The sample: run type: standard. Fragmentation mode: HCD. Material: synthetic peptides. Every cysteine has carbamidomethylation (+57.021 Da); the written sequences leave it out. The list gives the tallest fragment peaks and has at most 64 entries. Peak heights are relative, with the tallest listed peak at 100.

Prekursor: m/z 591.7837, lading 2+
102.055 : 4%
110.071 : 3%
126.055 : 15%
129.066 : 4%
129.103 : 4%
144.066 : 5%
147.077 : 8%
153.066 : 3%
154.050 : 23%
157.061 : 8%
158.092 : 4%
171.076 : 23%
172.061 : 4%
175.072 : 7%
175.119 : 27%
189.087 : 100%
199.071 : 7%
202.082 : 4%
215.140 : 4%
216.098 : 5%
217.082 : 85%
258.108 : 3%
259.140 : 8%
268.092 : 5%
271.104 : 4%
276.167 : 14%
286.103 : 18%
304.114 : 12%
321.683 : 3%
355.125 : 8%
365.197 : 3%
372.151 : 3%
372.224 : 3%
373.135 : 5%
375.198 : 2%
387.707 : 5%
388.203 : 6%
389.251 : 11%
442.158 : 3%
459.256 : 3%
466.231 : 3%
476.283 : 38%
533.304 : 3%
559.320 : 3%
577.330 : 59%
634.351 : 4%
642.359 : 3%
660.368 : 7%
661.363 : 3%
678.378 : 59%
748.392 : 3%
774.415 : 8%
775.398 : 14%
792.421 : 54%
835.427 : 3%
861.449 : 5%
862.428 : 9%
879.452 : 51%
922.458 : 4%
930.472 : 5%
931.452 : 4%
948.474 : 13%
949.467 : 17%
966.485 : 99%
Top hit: SESSNTTSLTR [0.99]
Molecular formula: C45H79N15O22
Theoretical neutral mass: 1181.5524 Da
Precursor error: +0.4 ppm
Intensity explained: 84%
Order not shown by the fragments: S1-E2
Assigned peaks: 175.119 (y1 +R), 276.167 (y2 +T), 389.251 (y3 +L), 476.283 (y4 +S), 577.330 (y5 +T), 678.378 (y6 +T), 792.421 (y7 +N), 879.452 (y8 +S), 966.485 (y9 +S), 217.082 (b2 +SE), 304.114 (b3 +S), 158.092 (y1-NH3), 259.140 (y2-NH3), 372.224 (y3-NH3), 459.256 (y4-NH3), 559.320 (y5-H2O), 660.368 (y6-H2O), 774.415 (y7-H2O), 775.398 (y7-NH3), 387.707 (y7-H2O++), 388.203 (y7-NH3++), 861.449 (y8-H2O), 862.428 (y8-NH3), 948.474 (y9-H2O), 949.467 (y9-NH3), 199.071 (b2-H2O), 286.103 (b3-H2O), 373.135 (b4-H2O), 189.087 (a2), 147.077 (SS-CO internal), 157.061 (SS-H2O internal), 175.072 (SS internal), 202.082 (SN internal), 215.140 (LT internal), 216.098 (NT internal), 102.055 (imm(E))